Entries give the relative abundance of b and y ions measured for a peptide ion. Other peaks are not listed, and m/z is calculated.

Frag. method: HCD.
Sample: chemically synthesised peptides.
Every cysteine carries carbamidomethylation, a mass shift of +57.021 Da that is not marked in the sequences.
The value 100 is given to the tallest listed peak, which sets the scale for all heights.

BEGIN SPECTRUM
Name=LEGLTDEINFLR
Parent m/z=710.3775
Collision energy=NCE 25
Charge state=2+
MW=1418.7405
"mz","Intensity","label"
"175.119","11","y1"
"243.134","56","b2"
"288.203","10","y2"
"300.155","58","b3"
"413.239","19","b4"
"435.271","8","y3"
"504.261","7","y8++"
"514.287","7","b5"
"549.314","30","y4"
"560.803","2","y9++"
"589.314","7","y10++"
"629.314","7","b6"
"653.836","9","y11++"
"662.398","23","y5"
"758.357","6","b7"
"791.441","19","y6"
"871.441","4","b8"
"906.468","45","y7"
"985.484","1","b9"
"1007.516","100","y8"
"1120.600","8","y9"
"1132.552","2","b10"
"1177.621","64","y10"
"1306.664","3","y11"
END SPECTRUM

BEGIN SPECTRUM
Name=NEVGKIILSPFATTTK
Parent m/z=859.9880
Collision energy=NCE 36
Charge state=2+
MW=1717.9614
"mz","Intensity","label"
"147.113","16","y1"
"244.093","100","b2"
"248.160","17","y2"
"343.161","46","b3"
"349.208","14","y3"
"400.183","11","b4"
"450.256","23","y4"
"521.293","18","y5"
"528.278","6","b5"
"641.362","25","b6"
"660.400","1","y12++"
"668.361","4","y6"
"754.446","9","b7"
"765.414","60","y7"
"852.446","43","y8"
"867.530","2","b8"
"954.562","7","b9"
"965.530","30","y9"
"1078.614","32","y10"
"1191.698","21","y11"
"1319.793","2","y12"
"1376.815","10","y13"
END SPECTRUM

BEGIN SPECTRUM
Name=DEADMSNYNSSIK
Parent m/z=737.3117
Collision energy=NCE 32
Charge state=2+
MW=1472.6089
"mz","Intensity","label"
"147.113","10","y1"
"245.077","100","b2"
"260.197","4","y2"
"316.114","18","b3"
"347.229","8","y3"
"431.141","26","b4"
"434.261","15","y4"
"522.245","1","y9++"
"548.304","17","y5"
"562.181","3","b5"
"649.213","1","b6"
"711.367","18","y6"
"825.410","20","y7"
"912.442","60","y8"
"1043.483","29","y9"
"1158.510","28","y10"
"1229.547","19","y11"
END SPECTRUM

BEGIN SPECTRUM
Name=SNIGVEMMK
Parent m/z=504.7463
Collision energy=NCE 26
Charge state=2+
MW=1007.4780
"mz","Intensity","label"
"147.113","7","y1"
"202.082","82","b2"
"278.153","7","y2"
"315.166","8","b3"
"372.188","3","b4"
"404.209","7","y7++"
"409.194","8","y3"
"538.236","21","y4"
"637.305","19","y5"
"694.326","100","y6"
"807.410","43","y7"
END SPECTRUM